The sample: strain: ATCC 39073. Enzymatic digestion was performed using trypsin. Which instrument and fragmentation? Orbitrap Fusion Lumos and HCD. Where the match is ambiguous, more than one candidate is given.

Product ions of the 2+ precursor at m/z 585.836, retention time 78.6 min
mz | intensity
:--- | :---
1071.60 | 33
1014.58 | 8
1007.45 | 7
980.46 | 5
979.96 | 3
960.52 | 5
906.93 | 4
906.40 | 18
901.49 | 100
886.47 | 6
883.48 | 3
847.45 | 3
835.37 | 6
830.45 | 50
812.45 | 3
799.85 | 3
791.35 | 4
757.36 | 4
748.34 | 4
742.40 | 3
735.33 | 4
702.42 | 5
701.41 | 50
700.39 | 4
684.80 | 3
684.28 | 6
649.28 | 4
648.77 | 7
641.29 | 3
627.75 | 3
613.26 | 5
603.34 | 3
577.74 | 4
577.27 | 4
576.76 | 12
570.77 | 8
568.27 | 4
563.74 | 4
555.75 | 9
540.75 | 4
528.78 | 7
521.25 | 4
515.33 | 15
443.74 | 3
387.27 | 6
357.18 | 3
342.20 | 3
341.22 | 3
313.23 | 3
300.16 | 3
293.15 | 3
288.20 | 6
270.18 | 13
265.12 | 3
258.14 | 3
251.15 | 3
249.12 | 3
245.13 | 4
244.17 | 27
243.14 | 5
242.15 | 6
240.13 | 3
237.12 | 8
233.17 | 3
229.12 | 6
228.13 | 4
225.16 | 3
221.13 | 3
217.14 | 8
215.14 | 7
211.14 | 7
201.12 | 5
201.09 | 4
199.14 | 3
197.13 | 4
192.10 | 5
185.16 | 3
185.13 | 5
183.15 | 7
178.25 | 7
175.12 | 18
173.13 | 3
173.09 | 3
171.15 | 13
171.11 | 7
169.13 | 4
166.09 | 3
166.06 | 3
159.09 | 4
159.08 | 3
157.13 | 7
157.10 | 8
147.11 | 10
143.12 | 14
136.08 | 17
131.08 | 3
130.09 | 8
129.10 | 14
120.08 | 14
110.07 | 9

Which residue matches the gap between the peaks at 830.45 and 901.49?
The difference is 71.04, which corresponds to alanine (A), residue mass 71.04.

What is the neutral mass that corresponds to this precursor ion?
1169.657 Da, from (m/z − 1.00728) × 2.

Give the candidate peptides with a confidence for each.
VGIAEWQVLR, probability 99%

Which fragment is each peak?
901.49,y7
830.45,y6
701.41,y5
1071.60,y9
175.12,y1
515.33,y4
143.12,internal-GI-28
129.10,a2
270.18,b3
1014.58,y8
157.10,b2
157.13,internal-IA-28
171.11,internal-GI
387.27,y3
288.20,y2
242.15,internal-GIA
185.13,internal-IA
159.09,imm. W
201.09,internal-AE
228.13,internal-QV
173.09,internal-AE-28
341.22,b4
883.48,b8
313.23,a4
812.45,y6-18

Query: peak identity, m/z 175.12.
m/z 175.12 = y1; the last residue (R), charge 1+.

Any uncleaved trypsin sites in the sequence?
Missed cleavages: none.